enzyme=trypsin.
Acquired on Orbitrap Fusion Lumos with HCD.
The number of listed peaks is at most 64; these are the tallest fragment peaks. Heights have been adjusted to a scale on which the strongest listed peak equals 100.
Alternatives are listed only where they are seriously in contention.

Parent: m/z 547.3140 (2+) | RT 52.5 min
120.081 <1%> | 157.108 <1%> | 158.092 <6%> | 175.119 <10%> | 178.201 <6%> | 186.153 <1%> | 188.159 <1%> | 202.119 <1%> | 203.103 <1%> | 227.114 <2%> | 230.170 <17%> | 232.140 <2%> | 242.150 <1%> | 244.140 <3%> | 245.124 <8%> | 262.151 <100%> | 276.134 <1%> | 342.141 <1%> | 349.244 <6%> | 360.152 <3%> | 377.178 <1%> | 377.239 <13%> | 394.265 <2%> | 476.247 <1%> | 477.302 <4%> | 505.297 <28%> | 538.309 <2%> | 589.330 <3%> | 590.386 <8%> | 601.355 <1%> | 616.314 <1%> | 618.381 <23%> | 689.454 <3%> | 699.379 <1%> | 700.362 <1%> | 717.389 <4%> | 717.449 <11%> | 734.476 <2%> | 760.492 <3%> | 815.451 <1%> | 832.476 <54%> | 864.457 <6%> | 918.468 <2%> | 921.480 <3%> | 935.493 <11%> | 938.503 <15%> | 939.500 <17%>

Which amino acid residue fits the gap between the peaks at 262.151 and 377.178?
Observed 115.027, residue mass 115.027, matched to aspartate (D).

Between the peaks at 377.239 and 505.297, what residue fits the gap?
Gap of 128.058 observed, consistent with residue mass 128.059 for glutamine (Q).

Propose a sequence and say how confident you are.
  (+229.16)-FQLVDSR	99%

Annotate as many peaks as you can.
262.151 = y2; 832.476 = b5; 505.297 = b2; 618.381 = b3; 230.170 = cleaved tag; 377.239 = b1; 717.449 = b4; 175.119 = y1; 245.124 = y2-NH3; 590.386 = a3; 158.092 = y1-NH3; 349.244 = a1; 477.302 = a2; 717.389 = y6; 244.140 = y2-H2O; 689.454 = a4; 589.330 = y5; 360.152 = y3-NH3; 538.309 = precursor-H2O^2; 242.150 = int QL; 120.081 = immonium F; 815.451 = b5-NH3; 700.362 = y6-NH3; 699.379 = y6-H2O; 476.247 = y4; 601.355 = b3-NH3; 377.178 = y3; 157.108 = y1-H2O

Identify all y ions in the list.
y1, y2, y3, y4, y5 and y6.